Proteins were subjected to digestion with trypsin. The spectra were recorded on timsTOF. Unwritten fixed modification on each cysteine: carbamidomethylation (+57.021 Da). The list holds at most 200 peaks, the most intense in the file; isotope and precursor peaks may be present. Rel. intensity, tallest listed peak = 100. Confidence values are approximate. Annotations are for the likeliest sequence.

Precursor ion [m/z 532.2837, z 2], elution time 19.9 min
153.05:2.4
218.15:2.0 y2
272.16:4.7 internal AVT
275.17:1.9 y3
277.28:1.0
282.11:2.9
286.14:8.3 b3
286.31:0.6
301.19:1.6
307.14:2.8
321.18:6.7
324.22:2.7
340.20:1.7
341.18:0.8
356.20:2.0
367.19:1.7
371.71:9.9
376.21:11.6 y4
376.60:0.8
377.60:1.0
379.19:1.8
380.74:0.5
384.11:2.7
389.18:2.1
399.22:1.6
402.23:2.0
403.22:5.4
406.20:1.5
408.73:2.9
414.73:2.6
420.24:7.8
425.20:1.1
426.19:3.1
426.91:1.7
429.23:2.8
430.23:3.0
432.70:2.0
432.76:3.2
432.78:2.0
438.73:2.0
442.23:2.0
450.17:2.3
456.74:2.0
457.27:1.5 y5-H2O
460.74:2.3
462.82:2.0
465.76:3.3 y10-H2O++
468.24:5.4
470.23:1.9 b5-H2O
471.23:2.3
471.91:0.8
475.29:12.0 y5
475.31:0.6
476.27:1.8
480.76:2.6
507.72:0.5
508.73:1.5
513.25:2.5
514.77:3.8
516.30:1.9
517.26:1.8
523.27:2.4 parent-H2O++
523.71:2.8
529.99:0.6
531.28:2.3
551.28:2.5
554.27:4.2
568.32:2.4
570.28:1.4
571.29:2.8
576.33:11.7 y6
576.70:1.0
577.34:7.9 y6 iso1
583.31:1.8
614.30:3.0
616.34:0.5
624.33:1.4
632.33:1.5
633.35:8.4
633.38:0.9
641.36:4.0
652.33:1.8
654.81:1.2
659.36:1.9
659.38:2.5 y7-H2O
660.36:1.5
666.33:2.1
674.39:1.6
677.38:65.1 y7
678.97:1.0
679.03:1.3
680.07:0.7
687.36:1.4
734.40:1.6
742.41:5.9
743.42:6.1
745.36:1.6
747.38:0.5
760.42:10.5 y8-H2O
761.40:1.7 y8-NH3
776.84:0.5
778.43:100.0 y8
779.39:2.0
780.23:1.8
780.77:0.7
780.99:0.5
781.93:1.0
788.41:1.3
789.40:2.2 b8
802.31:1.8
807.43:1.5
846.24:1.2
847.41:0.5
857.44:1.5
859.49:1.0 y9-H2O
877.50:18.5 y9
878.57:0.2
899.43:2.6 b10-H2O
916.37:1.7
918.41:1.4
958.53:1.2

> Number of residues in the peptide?
A total of 11 residues.

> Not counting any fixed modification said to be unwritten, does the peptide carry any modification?
The answer is no.

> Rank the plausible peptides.
DAVTTTVTGAK
Chance of being right: 0.99